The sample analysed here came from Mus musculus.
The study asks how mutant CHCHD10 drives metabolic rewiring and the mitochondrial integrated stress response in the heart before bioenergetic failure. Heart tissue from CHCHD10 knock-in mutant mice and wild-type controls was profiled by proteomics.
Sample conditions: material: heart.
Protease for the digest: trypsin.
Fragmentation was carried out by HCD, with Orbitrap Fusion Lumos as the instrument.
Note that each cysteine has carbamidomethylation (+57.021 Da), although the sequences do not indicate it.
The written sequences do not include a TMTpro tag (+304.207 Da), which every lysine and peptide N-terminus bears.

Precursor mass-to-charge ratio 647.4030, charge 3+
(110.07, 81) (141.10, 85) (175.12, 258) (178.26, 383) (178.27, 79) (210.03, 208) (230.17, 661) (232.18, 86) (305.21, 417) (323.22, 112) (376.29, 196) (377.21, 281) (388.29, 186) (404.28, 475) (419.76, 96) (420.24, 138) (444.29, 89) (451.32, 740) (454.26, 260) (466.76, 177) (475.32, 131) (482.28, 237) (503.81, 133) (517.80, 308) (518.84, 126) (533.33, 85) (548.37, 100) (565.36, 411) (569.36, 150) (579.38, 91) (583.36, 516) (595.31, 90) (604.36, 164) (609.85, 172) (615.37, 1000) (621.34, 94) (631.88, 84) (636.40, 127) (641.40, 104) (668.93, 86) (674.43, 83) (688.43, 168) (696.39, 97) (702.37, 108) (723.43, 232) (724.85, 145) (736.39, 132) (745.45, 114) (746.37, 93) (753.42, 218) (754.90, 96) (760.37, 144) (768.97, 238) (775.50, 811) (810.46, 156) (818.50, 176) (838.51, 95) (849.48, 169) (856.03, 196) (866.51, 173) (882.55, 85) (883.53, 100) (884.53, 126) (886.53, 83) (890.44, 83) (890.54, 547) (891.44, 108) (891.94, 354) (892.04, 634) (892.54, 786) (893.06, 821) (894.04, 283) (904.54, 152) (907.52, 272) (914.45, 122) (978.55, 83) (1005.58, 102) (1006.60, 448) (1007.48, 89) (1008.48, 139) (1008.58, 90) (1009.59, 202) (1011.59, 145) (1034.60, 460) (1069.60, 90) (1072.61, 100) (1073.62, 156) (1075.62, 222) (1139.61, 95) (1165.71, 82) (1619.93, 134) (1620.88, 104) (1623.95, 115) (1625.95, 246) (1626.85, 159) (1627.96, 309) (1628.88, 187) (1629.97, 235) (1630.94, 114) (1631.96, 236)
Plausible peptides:
1) VAEKEPINK | high, 99%
Formula: C69[13C]21H153N15[15N]6O24 | Calculated monoisotopic mass: 1939.1924 Da | Source protein: Active breakpoint cluster region-related protein (Abr, Q5SSL4) | Protein's organism: Mus musculus | Order not fixed by the main ion series: none
What each peak is: y1 at 451.32 | y2 at 565.36 | y4 at 775.50 | y5 at 904.54 | y6++ at 668.93 | y8++ at 768.97 | b1 at 404.28 | b2 at 475.32 | b3 at 604.36 | b4++ at 518.84 | b5 at 1165.71 | b5++ at 583.36 | b6++ at 631.88 | b7++ at 688.43 | b8++ at 745.45 | y5-H2O at 886.53 | a1 at 376.29 | parent-H2O+++ at 641.40 | intact tag at 305.21
Apparently also in the isolation window: RYELPAPSSGQK, charge 3, m/z 647.71; its peaks: y2 at 579.38 | y3 at 636.40 | y4 at 723.43 | b3 at 753.42 | y5 at 810.46 | b4 at 866.51 | y6 at 907.52 | y7 at 978.55 | b6 at 1034.60